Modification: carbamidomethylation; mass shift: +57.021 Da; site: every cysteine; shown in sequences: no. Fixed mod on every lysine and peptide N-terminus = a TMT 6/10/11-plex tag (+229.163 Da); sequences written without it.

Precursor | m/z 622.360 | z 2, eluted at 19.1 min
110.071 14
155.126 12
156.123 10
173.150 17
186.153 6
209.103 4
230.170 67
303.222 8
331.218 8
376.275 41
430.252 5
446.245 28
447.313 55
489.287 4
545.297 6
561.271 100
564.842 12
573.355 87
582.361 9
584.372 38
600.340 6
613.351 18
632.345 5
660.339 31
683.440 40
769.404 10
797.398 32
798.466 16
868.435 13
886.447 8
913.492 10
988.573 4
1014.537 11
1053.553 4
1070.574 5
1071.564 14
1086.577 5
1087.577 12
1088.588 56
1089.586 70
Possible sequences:
1. TDDVHAK [firm]
Mods: only the fixed ones | Formula: C48[13C]8H92N12[15N]2O17 | Calculated monoisotopic mass: 1242.6974 Da | Explained intensity: 60% | Bonds covered: 6 of 6 | Protein's organism: Rattus norvegicus | Observed mass: 1242.705 Da
Peak identities: 110.071 = immonium H; 209.103 = internal HA; 230.170 = tag ion; 303.222 = a1; 331.218 = b1; 376.275 = y1; 446.245 = b2; 447.313 = y2; 561.271 = b3; 584.372 = y3; 613.351 = p-H2O^2; 632.345 = a4; 660.339 = b4; 683.440 = y4; 769.404 = a5; 797.398 = b5; 798.466 = y5; 868.435 = b6; 913.492 = y6

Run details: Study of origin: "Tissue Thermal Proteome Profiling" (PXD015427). The sample under study is from Rattus norvegicus. Heated tissue or blood lysates processed with modified SP3, trypsin digestion, TMT10 labelling; shotgun LC-MS/MS on Q Exactive and Orbitrap Fusion Lumos. The proteins were cleaved with trypsin. The method of fragmentation was HCD.